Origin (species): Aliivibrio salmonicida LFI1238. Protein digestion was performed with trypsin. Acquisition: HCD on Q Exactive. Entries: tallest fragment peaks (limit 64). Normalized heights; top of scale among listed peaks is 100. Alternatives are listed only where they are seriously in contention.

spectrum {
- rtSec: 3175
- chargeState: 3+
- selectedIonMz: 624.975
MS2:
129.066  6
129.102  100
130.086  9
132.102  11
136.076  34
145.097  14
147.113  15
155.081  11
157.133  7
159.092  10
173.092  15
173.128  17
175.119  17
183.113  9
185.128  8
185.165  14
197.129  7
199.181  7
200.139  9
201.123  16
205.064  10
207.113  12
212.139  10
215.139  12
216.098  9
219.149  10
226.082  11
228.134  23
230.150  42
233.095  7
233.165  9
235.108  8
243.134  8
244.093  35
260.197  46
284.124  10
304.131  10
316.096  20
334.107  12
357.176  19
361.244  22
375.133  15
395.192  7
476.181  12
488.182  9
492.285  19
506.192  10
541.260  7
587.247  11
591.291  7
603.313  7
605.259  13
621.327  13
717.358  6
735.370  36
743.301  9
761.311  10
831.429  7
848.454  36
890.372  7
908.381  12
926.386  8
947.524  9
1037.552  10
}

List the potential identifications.
ATEGM[Oxidation]VSSFVLNEMTKL (confidence 0.99)

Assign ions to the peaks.
260.20 is y2, 735.37 is y6, 848.45 is y7, 361.24 is y3, 316.10 is int(EGM[Oxidation]-H2O), 492.29 is y4, 357.18 is int(LNE), 173.09 is b2, 375.13 is int(NEM), 145.10 is a2, 605.26 is b6, 621.33 is y5, 908.38 is b9-H2O, 476.18 is int(NEMT), 334.11 is int(EGM[Oxidation]), 155.08 is b2-H2O, 132.10 is y1, 587.25 is b6-H2O, 304.13 is int(GM[Oxidation]V), 761.31 is b8-H2O, 506.19 is b5, 284.12 is b3-H2O, 488.18 is b5-H2O, 947.52 is y8, 926.39 is b9, 603.31 is y5-H2O, 541.26 is b6-CH4SO, 831.43 is y7-NH3, 717.36 is y6-H2O

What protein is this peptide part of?
ABM domain-containing protein (VSAL_I1588, B6ELV5), residues 80 to 96.